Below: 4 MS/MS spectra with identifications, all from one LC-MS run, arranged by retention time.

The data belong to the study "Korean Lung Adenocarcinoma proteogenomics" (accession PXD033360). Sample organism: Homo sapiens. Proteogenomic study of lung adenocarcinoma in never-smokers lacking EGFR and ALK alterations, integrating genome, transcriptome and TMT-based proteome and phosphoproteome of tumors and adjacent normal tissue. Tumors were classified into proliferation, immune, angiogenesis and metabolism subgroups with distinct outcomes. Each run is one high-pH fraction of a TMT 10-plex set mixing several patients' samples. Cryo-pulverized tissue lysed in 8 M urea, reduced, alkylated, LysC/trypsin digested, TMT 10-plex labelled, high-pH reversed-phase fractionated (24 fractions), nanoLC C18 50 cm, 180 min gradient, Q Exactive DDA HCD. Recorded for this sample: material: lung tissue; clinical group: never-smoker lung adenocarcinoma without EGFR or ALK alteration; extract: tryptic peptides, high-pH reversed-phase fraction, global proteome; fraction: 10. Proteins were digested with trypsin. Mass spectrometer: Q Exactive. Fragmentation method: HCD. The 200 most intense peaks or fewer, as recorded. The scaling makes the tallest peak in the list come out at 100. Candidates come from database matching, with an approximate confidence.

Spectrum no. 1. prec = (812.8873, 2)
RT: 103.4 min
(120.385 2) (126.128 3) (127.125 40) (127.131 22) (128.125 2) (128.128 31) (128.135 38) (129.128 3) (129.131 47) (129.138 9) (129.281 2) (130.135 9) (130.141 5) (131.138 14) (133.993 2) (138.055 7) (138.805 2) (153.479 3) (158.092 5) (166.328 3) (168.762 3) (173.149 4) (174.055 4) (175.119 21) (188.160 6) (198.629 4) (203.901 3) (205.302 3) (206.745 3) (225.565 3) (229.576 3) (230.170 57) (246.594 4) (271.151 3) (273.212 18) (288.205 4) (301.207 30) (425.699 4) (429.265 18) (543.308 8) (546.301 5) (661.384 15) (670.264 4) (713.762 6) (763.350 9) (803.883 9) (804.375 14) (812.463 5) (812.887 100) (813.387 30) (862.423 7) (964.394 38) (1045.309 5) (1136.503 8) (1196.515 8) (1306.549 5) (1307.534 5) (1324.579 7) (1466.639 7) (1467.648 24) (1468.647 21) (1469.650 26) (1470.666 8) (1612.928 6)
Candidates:
- [TMT6plex]-AQNTW[Dioxidation]GC[Carbamidomethyl]GNSLR [90%]
Fragment matches: y1 (175.119), y2 (288.205), y5 (546.301), y7 (763.350), y10 (1196.515), y11 (1324.579), b1 (301.207), b2 (429.265), b3 (543.308), b5 (862.423), b8 (1136.503), y1-NH3 (158.092), y8-NH3 (964.394), y11-H2O (1306.549), y11-NH3 (1307.534), a1 (273.212), precursor-H2O^2 (803.883), precursor-NH3^2 (804.375), precursor^2 (812.887), whole tag (230.170), tag reporter (126.128), tag reporter (127.125), tag reporter (127.131), tag reporter (128.125), tag reporter (128.128), tag reporter (128.135), tag reporter (129.128), tag reporter (129.131), tag reporter (129.138), tag reporter (130.135), tag reporter (130.141), tag reporter (131.138), precursor^2 M+1 (813.387)

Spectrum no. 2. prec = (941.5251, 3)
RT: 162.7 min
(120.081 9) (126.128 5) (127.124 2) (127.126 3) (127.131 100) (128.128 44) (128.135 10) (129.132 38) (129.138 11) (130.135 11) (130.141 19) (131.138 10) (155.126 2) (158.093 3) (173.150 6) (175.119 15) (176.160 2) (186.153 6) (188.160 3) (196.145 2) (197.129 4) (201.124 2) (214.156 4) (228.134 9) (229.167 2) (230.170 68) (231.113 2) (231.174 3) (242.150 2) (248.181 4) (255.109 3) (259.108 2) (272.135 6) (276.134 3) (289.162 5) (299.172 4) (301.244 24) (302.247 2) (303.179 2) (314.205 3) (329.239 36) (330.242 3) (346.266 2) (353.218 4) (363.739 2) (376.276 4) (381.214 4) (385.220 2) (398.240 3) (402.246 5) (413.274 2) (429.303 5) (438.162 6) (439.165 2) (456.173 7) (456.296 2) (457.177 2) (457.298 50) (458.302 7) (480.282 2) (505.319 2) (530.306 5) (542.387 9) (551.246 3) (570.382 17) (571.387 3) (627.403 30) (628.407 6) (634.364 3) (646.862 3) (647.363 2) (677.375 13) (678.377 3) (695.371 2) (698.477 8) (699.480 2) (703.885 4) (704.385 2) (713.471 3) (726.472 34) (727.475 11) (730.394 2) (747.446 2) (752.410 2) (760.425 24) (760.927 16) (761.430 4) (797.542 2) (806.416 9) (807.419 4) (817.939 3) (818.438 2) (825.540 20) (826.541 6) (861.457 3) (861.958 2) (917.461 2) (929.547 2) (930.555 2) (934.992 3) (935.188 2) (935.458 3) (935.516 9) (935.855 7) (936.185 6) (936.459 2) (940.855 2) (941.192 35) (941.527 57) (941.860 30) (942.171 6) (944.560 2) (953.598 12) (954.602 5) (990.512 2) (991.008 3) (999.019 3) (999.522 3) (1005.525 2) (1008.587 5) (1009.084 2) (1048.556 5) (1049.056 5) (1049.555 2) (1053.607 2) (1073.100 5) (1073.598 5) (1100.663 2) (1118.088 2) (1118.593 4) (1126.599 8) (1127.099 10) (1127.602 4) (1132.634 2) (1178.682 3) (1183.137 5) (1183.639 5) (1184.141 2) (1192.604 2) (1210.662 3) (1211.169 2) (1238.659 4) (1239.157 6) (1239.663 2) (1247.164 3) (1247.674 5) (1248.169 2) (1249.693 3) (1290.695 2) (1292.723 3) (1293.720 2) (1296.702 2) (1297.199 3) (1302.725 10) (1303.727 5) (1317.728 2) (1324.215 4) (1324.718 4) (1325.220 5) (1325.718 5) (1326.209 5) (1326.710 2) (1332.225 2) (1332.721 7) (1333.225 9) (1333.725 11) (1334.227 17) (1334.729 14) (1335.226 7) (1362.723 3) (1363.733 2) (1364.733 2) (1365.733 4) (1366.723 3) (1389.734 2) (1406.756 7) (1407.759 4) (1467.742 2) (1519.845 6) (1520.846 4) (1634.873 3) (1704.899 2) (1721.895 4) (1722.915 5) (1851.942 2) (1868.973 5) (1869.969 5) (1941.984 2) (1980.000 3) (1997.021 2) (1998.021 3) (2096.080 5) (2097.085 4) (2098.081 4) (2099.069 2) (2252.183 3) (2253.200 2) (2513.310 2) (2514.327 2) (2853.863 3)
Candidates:
- [TMT6plex]-VQIGVVQFSDINK[TMT6plex]EEFQLNR via the M+1 peak [99%]
Fragment matches: y1 (175.119), y2 (289.162), y3 (402.246), y4 (530.306), y5 (677.375), y6 (806.416), y7 (935.458), y8 (1292.723), y8^2 (646.862), y9 (1406.756), y9^2 (703.885), y10 (1519.845), y10^2 (760.425), y11 (1634.873), y11^2 (817.939), y12 (1721.895), y12^2 (861.457), y13 (1868.973), y13^2 (934.992), y14 (1997.021), y14^2 (999.019), y15^2 (1048.556), y17 (2252.183), y17^2 (1126.599), y18^2 (1183.137), y19^2 (1247.164), b1 (329.239), b2 (457.298), b3 (570.382), b4 (627.403), b5 (726.472), b6 (825.540), b7 (953.598), b8 (1100.663), b10 (1302.725), b14^2 (1008.587), b15^2 (1073.100), b17^2 (1210.662), y1-NH3 (158.093), y2-NH3 (272.135), y3-NH3 (385.220), y9-NH3 (1389.734), y9-NH3^2 (695.371), y13-NH3 (1851.942), y14-NH3 (1980.000), y14-NH3^2 (990.512), y17-NH3^2 (1118.088), y19-NH3^2 (1238.659), a1 (301.244), a2 (429.303), a3 (542.387), a5 (698.477), a6 (797.542), precursor-H2O^3 (935.188), precursor-NH3^3 (935.516), precursor^3 (941.192), internal QI-CO (214.156), internal VQ (228.134), internal QI (242.150), internal QF (276.134), internal QIG (299.172), internal QIGV (398.240), internal NK[TMT6plex]EE (730.394), imm(F) (120.081), whole tag (230.170), tag reporter (126.128), tag reporter (127.124), tag reporter (127.126), tag reporter (127.131), tag reporter (128.128), tag reporter (128.135), tag reporter (129.132), tag reporter (129.138), tag reporter (130.135), tag reporter (130.141), tag reporter (131.138), whole tag M+1 (231.174), a1 M+1 (302.247), b1 M+1 (330.242), b2 M+1 (458.302), b3 M+1 (571.387), b4 M+1 (628.407), y8^2 M+1 (647.363), y5 M+1 (678.377), a5 M+1 (699.480), y9^2 M+1 (704.385), b5 M+1 (727.475), y10^2 M+1 (760.927), y10^2 M+2 (761.430), y6 M+1 (807.419), y11^2 M+1 (818.438), b6 M+1 (826.541), y12^2 M+1 (861.958), precursor-NH3^3 M+1 (935.855), precursor-NH3^3 M+2 (936.185), precursor^3 M+1 (941.527), precursor^3 M+2 (941.860), b7 M+1 (954.602), y14-NH3^2 M+1 (991.008), y14^2 M+1 (999.522), b14^2 M+1 (1009.084), y15^2 M+1 (1049.056), y15^2 M+2 (1049.555), b15^2 M+1 (1073.598), y17-NH3^2 M+1 (1118.593), y17^2 M+1 (1127.099), y17^2 M+2 (1127.602), y18^2 M+1 (1183.639), y18^2 M+2 (1184.141), b17^2 M+1 (1211.169), y19-NH3^2 M+1 (1239.157), y19-NH3^2 M+2 (1239.663), y19^2 M+1 (1247.674), y19^2 M+2 (1248.169), y8 M+1 (1293.720), b10 M+1 (1303.727), y9 M+1 (1407.759), y10 M+1 (1520.846), y13 M+1 (1869.969), y14 M+1 (1998.021), y17 M+1 (2253.200)

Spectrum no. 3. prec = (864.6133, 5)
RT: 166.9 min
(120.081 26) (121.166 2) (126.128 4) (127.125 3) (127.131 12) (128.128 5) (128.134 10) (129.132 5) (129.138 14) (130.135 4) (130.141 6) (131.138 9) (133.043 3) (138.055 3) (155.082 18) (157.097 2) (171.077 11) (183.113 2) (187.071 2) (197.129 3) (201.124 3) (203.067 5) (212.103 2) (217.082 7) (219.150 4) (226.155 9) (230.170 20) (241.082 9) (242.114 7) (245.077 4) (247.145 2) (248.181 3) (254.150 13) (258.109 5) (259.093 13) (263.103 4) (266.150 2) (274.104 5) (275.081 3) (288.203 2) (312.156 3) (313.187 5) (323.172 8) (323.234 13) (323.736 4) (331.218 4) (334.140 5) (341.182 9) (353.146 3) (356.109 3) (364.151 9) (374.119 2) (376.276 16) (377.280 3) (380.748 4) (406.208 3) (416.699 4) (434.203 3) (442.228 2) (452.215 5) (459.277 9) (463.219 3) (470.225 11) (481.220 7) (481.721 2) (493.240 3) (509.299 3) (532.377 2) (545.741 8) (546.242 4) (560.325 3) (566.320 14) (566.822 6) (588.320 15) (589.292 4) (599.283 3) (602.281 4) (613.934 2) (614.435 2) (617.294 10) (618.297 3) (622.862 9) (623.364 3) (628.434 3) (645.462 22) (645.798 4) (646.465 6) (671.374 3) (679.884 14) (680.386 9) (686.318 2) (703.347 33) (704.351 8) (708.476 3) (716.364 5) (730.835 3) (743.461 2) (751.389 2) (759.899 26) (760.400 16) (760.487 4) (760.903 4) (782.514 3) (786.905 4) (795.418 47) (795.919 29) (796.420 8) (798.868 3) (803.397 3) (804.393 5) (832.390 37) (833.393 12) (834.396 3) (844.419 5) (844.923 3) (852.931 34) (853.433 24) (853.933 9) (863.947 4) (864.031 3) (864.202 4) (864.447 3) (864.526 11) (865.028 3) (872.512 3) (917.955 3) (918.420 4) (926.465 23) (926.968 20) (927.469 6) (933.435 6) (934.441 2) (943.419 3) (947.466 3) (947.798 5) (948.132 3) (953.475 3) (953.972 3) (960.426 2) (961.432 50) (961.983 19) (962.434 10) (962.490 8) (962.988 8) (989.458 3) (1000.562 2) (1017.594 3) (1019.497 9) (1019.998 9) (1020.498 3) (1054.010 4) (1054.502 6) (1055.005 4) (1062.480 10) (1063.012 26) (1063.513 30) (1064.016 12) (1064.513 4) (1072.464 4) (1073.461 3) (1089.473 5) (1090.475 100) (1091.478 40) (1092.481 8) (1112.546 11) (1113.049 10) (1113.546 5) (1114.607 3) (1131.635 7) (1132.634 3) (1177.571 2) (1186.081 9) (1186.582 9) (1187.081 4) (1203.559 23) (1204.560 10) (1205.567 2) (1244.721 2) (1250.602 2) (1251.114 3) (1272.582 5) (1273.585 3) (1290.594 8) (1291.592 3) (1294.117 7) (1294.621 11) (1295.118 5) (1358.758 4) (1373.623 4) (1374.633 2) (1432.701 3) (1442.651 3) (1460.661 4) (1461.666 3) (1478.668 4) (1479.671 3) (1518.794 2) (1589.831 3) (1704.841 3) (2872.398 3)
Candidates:
- [TMT6plex]-TQEDEEEISTSPGVSEFVSDAFDAC[Carbamidomethyl]NLNQEDLRK[TMT6plex] via the M+1 peak [99%]
Fragment matches: y1 (376.276), y2 (532.377), y3 (645.462), y3^2 (323.234), y4 (760.487), y4^2 (380.748), y6 (1017.594), y6^2 (509.299), y7 (1131.635), y7^2 (566.320), y8 (1244.721), y8^2 (622.862), y9 (1358.758), y9^2 (679.884), y10 (1518.794), y10^2 (759.899), y11 (1589.831), y11^2 (795.418), y12 (1704.841), y12^2 (852.931), y13^2 (926.465), y14^2 (961.983), y15^2 (1019.497), y16^2 (1063.012), y17^2 (1112.546), y18^2 (1186.081), y19^2 (1250.602), y20^2 (1294.117), y23^3 (947.466), b1 (331.218), b2 (459.277), b3 (588.320), b4 (703.347), b5 (832.390), b6 (961.432), b7 (1090.475), b8 (1203.559), b9 (1290.594), b11 (1478.668), y3-NH3 (628.434), y4-NH3 (743.461), y5-NH3 (872.512), y6-NH3 (1000.562), y7-NH3 (1114.607), y9-NH3^2 (671.374), y10-NH3^2 (751.389), y11-NH3^2 (786.905), y12-NH3^2 (844.419), y13-NH3^2 (917.955), y14-NH3^2 (953.475), y16-H2O^2 (1054.010), y16-NH3^2 (1054.502), y18-NH3^2 (1177.571), b4-NH3 (686.318), b6-H2O (943.419), b7-H2O (1072.464), b9-H2O (1272.582), b10-H2O (1373.623), b11-H2O (1460.661), a3 (560.325), a5 (804.393), a6 (933.435), a7 (1062.480), internal PG (155.082), internal GV (157.097), internal IS-H2O (183.113), internal DA (187.071), internal IS (201.124), internal SD (203.067), internal SE (217.082), internal FV-CO (219.150), internal EE-H2O (241.082), internal SPG (242.114), internal ED (245.077), internal FV (247.145), internal PGV (254.150), internal QE (258.109), internal EE (259.093), internal FD (263.103), internal SDA (274.104), internal C[Carbamidomethyl]N (275.081), internal DAF (334.140), internal SPGV (341.182), internal EDE-H2O (356.109), internal SEF (364.151), internal EDE (374.119), internal VSEF (463.219), internal PGVSE (470.225), internal PGVSEF (617.294), imm(F) (120.081), imm(C(cam)) (133.043), whole tag (230.170), tag reporter (126.128), tag reporter (127.125), tag reporter (127.131), tag reporter (128.128), tag reporter (128.134), tag reporter (129.132), tag reporter (129.138), tag reporter (130.135), tag reporter (130.141), tag reporter (131.138), y3^2 M+1 (323.736), y1 M+1 (377.280), y7^2 M+1 (566.822), internal PGVSEF M+1 (618.297), y8^2 M+1 (623.364), y3 M+1 (646.465), y9^2 M+1 (680.386), b4 M+1 (704.351), y10^2 M+1 (760.400), y10^2 M+2 (760.903), y11^2 M+1 (795.919), y11^2 M+2 (796.420), b5 M+1 (833.393), b5 M+2 (834.396), y12-NH3^2 M+1 (844.923), y12^2 M+1 (853.433), y12^2 M+2 (853.933), y13^2 M+1 (926.968), y13^2 M+2 (927.469), a6 M+1 (934.441), y23^3 M+1 (947.798), y23^3 M+2 (948.132), y14-NH3^2 M+1 (953.972), b6 M+1 (962.434), y14^2 M+1 (962.490), y14^2 M+2 (962.988), y15^2 M+1 (1019.998), y15^2 M+2 (1020.498), y16-NH3^2 M+1 (1055.005), y16^2 M+1 (1063.513), y16^2 M+2 (1064.016), y16^2 M+3 (1064.513), b7-H2O M+1 (1073.461), b7 M+1 (1091.478), b7 M+2 (1092.481), y17^2 M+1 (1113.049), y17^2 M+2 (1113.546), y7 M+1 (1132.634), y18^2 M+1 (1186.582), y18^2 M+2 (1187.081), b8 M+1 (1204.560), b8 M+2 (1205.567), y19^2 M+1 (1251.114), b9-H2O M+1 (1273.585), b9 M+1 (1291.592), y20^2 M+1 (1294.621), y20^2 M+2 (1295.118), b10-H2O M+1 (1374.633), b11-H2O M+1 (1461.666), b11 M+1 (1479.671)

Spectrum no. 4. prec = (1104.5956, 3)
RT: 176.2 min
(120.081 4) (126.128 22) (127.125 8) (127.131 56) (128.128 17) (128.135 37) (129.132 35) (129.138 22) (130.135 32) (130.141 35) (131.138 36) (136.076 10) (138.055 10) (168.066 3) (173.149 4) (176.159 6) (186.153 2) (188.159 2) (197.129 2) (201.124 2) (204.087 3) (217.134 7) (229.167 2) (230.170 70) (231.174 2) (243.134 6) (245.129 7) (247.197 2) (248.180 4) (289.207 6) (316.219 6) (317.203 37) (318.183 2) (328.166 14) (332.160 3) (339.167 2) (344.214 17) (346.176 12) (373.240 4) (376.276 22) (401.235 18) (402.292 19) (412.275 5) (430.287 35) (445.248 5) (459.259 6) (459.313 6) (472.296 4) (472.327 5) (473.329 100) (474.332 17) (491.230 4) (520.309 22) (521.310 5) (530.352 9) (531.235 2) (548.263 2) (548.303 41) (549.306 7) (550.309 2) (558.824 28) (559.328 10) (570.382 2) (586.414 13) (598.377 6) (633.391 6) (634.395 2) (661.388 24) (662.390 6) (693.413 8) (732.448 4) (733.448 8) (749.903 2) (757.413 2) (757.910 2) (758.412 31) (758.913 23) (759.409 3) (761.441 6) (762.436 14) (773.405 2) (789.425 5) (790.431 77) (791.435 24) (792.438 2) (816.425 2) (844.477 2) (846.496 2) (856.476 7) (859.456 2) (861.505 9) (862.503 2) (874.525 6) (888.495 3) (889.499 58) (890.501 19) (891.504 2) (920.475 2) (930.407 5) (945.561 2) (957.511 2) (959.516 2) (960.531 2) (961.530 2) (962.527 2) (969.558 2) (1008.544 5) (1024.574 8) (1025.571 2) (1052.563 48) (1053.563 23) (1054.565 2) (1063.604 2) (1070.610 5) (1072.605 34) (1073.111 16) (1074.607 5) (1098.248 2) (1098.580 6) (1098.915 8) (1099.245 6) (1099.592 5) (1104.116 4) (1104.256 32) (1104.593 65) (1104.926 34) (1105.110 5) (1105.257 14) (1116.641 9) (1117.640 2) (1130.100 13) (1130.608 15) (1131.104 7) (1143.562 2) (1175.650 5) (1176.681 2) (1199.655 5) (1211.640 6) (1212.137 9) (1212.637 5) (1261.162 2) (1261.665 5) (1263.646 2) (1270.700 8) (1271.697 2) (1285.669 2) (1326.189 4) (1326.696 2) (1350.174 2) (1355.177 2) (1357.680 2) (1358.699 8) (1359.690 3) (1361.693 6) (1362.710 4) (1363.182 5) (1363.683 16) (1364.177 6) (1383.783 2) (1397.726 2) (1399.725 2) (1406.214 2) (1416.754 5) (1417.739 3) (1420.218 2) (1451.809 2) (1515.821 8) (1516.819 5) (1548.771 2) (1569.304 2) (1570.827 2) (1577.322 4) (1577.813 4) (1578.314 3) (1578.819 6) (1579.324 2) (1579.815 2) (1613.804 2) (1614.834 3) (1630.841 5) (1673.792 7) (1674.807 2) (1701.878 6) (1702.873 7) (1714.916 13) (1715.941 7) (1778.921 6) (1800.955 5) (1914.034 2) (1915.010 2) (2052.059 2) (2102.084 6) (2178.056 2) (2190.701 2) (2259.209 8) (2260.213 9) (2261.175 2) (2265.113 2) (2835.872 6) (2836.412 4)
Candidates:
- [TMT6plex]-NGFLEVYPFTLVADVNADRNMEIPK[TMT6plex] via the M+1 peak [99%]
Fragment matches: y1 (376.276), y2 (473.329), y3 (586.414), y5 (846.496), y6 (960.531), y7 (1116.641), y7^2 (558.824), y10 (1416.754), y11 (1515.821), y11^2 (758.412), y12 (1630.841), y13 (1701.878), y14 (1800.955), y15 (1914.034), y18 (2259.209), y18^2 (1130.100), y19^2 (1211.640), y20^2 (1261.162), b1 (344.214), b2 (401.235), b3 (548.303), b4 (661.388), b5 (790.431), b6 (889.499), b7 (1052.563), b10 (1397.726), b22^2 (1363.182), y9-NH3 (1285.669), y10-NH3 (1399.725), y11-NH3^2 (749.903), y12-NH3 (1613.804), b5-NH3 (773.405), b14-NH3 (1778.921), a1 (316.219), a2 (373.240), a3 (520.309), a4 (633.391), a5 (762.436), a6 (861.505), a7 (1024.574), precursor-H2O^3 (1098.248), precursor-NH3^3 (1098.580), precursor^3 (1104.256), internal PF-CO (217.134), internal LE (243.134), internal PF (245.129), internal GFL (318.183), internal PFT-H2O (328.166), internal PFT (346.176), internal PFTL (459.259), internal RNME (531.235), imm(F) (120.081), imm(Y) (136.076), whole tag (230.170), tag reporter (126.128), tag reporter (127.125), tag reporter (127.131), tag reporter (128.128), tag reporter (128.135), tag reporter (129.132), tag reporter (129.138), tag reporter (130.135), tag reporter (130.141), tag reporter (131.138), whole tag M+1 (231.174), y2 M+1 (474.332), a3 M+1 (521.310), b3 M+1 (549.306), b3 M+2 (550.309), y7^2 M+1 (559.328), a4 M+1 (634.395), b4 M+1 (662.390), y11^2 M+1 (758.913), y11^2 M+2 (759.409), b5 M+1 (791.435), b5 M+2 (792.438), a6 M+1 (862.503), b6 M+1 (890.501), b6 M+2 (891.504), y6 M+1 (961.530), y6 M+2 (962.527), a7 M+1 (1025.571), b7 M+1 (1053.563), b7 M+2 (1054.565), precursor-NH3^3 M+1 (1098.915), precursor-NH3^3 M+2 (1099.245), precursor^3 M+1 (1104.593), precursor^3 M+2 (1104.926), precursor^3 M+3 (1105.257), y7 M+1 (1117.640), y18^2 M+1 (1130.608), y18^2 M+2 (1131.104), y19^2 M+1 (1212.137), y19^2 M+2 (1212.637), y20^2 M+1 (1261.665), b22^2 M+1 (1363.683), b22^2 M+2 (1364.177), y11 M+1 (1516.819), y13 M+1 (1702.873), y18 M+1 (2260.213)